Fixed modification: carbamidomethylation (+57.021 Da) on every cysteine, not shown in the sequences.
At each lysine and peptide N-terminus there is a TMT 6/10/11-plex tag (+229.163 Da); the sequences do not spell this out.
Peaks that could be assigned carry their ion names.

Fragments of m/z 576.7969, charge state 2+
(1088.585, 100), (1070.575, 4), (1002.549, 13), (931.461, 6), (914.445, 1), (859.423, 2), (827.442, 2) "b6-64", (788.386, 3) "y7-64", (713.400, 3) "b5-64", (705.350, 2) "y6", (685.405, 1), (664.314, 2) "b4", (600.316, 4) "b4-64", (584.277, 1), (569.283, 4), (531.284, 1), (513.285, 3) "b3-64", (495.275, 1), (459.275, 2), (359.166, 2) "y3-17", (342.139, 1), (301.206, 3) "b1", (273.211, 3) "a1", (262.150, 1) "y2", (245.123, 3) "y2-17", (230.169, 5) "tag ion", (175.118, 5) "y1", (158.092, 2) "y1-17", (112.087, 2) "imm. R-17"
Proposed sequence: AM[+15.9949]ESINSR [probable, 90%]
Share of listed intensity explained: 24% | Cleavages seen: 5 of 7 | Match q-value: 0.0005 | From protein: Large ribosomal subunit protein eL30 (NEMVEDRAFT_v1g180772, A7RQD8) | Protein's organism: Nematostella vectensis

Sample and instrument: Organism: Nematostella vectensis. enzyme=trypsin. Source instrument: Q Exactive.